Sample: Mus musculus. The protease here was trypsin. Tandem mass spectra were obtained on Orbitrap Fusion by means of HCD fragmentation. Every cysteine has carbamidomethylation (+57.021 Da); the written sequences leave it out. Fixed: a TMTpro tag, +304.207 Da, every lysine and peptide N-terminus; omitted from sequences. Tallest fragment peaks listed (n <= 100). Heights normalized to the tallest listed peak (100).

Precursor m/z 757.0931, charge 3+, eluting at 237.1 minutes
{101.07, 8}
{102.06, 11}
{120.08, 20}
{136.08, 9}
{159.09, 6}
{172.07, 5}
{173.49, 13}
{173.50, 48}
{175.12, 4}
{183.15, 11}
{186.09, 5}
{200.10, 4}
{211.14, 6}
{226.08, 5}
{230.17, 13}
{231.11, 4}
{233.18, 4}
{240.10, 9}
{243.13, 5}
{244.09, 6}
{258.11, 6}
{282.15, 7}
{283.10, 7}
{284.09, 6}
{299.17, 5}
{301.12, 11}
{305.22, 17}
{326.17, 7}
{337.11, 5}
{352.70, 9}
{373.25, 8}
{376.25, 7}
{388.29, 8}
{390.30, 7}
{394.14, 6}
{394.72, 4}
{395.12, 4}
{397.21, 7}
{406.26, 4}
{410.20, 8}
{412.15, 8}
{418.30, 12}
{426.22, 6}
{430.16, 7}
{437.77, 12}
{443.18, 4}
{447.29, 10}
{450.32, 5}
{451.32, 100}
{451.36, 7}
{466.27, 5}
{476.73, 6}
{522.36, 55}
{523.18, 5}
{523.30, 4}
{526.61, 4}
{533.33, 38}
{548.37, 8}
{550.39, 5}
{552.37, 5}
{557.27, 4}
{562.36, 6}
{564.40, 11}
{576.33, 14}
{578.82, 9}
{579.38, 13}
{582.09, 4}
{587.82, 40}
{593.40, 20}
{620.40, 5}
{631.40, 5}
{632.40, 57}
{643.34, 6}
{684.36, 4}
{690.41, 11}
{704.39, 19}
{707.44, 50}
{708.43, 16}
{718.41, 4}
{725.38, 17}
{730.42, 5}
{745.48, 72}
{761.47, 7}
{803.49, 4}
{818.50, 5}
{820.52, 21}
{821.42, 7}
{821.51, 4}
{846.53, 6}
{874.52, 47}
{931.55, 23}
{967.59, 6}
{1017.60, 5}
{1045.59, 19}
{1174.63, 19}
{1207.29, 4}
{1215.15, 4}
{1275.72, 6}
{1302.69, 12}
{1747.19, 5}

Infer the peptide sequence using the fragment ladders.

Given a precursor m/z of 757.0931 and a charge of 3+, the neutral mass equals 2268.257 Da.

From a start of water plus a proton (19.018), the y ions read from the C-terminal end:
y1 451.32: +432.30 = K(+304.21)
y2 522.36: +71.04 = A
y3 593.40: +71.04 = A
y4 707.44: +114.04 = N
y5 820.52: +113.08 = L/I
y6 967.59: +147.07 = F
Mass difference, last y ion to MH+: 1301.67 = an open gap

b ions in order from the N-terminus, measured from a proton (1.007):
b1 418.30: +417.29 = L/I with the terminal +304.21
b2 533.33: +115.03 = D
b3 632.40: +99.07 = V
b4 745.48: +113.08 = L/I
b5 874.52: +129.04 = E
b6 931.55: +57.03 = G
b7 1045.59: +114.04 = N
b8 1174.63: +129.04 = E
b9 1302.69: +128.06 = Q

Matched to IDVLEGNEQFINAAK, 2268.261 Da calc. The steps do not tell L from I, so the letters chosen there are not shown by the ladders.

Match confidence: confident
Identified fragments: imm. Q = 101.07, imm. E = 102.06, imm. F = 120.08, internal GN = 172.07, internal NA = 186.09, internal NE-H2O = 226.08, internal EQ-H2O = 240.10, internal LE = 243.13, internal NE = 244.09, internal EQ = 258.11, internal EGN-H2O = 283.10, internal INA = 299.17, internal EGN = 301.12, whole tag = 305.22, a1 = 390.30, b1 = 418.30, internal EGNE = 430.16, y1 = 451.32, y2 = 522.36, b2 = 533.33, y3 = 593.40, b3 = 632.40, y4-NH3 = 690.41, y4 = 707.44, b4 = 745.48, y5-NH3 = 803.49, y5 = 820.52, a5 = 846.53, b5 = 874.52, b6 = 931.55, y6 = 967.59, a7 = 1017.60, b7 = 1045.59, b8 = 1174.63, b9 = 1302.69